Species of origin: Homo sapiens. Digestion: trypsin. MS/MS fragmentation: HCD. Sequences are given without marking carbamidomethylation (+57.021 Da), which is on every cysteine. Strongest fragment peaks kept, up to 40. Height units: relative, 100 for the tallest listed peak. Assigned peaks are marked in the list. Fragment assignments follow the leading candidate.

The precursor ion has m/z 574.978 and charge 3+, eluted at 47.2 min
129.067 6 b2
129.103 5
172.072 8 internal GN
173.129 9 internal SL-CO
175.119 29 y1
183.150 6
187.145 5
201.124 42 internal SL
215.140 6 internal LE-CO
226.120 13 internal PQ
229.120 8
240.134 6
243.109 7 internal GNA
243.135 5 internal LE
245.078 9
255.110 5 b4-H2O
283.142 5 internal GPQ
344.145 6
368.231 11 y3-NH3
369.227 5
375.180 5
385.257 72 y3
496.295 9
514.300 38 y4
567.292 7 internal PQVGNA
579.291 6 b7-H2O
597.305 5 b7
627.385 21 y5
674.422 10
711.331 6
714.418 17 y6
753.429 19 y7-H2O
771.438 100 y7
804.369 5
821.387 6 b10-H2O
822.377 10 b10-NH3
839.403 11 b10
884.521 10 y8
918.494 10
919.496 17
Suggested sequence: GASGPQVGNALGSLEPLR
Certainty: 99%
Other candidates: none
Modified residues: none; Formula: C73H123N23O25; Theoretical neutral mass: 1721.9060 Da; Backbone bonds with an ion: 9 of 17